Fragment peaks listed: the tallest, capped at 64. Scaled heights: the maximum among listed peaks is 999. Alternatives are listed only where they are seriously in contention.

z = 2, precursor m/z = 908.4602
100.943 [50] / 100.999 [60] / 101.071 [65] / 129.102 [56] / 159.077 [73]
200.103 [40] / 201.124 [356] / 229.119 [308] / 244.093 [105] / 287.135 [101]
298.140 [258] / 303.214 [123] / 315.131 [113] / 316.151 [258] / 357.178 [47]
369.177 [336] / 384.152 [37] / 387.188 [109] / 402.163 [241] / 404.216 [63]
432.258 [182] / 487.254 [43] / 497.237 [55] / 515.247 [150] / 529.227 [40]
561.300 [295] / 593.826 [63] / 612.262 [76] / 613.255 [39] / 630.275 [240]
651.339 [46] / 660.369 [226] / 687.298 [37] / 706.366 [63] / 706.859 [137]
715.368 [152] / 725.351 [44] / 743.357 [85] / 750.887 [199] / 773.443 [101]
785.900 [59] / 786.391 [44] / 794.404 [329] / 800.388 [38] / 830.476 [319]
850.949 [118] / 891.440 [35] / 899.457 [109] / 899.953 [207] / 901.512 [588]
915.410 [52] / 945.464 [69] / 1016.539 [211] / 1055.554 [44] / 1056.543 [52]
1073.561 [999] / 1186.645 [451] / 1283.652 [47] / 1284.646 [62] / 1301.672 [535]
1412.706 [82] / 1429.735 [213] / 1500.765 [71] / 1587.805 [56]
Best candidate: DLSAQDLGDAGLVEERK
Confidence: 0.99
Other contenders: n/a
Modifications: none
Formula: C75H126N22O30
Mass error: +2.7 ppm
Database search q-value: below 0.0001
Source protein: Thermosome subunit (HNP90_000344, A0A7J9PFB7)
Residues: 330-346
Residues the ladder does not order: G11-L12, R16-K17
Fragment annotation:
101.071,imm Q
129.102,y1-H2O+
159.077,SA internal
200.103,AQ internal
201.124,a2+
229.119,b2+
244.093,QD internal
287.135,SAQ internal
298.140,b3-H2O+
303.214,y2+
315.131,AQD internal
316.151,b3+
357.178,QDL internal
369.177,b4-H2O+
387.188,b4+
402.163,SAQD internal
432.258,y3+
487.254,a5+
497.237,b5-H2O+
515.247,b5+
561.300,y4+
593.826,y11++
612.262,b6-H2O+
630.275,b6+
651.339,y12++
660.369,y5+
706.366,y13-H2O++
706.859,y13-NH3++
715.368,y13++
725.351,b7-H2O+
743.357,b7+
750.887,y14++
794.404,y15++
800.388,b8+
830.476,y7+
850.949,y16++
899.457,precursor-H2O++
899.953,precursor-NH3++
901.512,y8+
915.410,b9+
1016.539,y9+
1055.554,y10-H2O+
1056.543,y10-NH3+
1073.561,y10+
1186.645,y11+
1283.652,y12-H2O+
1284.646,y12-NH3+
1301.672,y12+
1412.706,y13-NH3+
1429.735,y13+
1500.765,y14+
1587.805,y15+

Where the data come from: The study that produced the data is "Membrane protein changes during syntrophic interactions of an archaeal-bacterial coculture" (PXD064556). Organisms in this study: Nitratidesulfovibrio vulgaris str. Hildenborough and Methanococcus maripaludis S2. Conditions of this sample: treatment: monoculture; material: whole cells; medium: CCMA medium, anaerobic, 37 °C; time: stationary phase. The protease used was trypsin. Acquisition details: instrument Orbitrap Exploris 480, fragmentation HCD.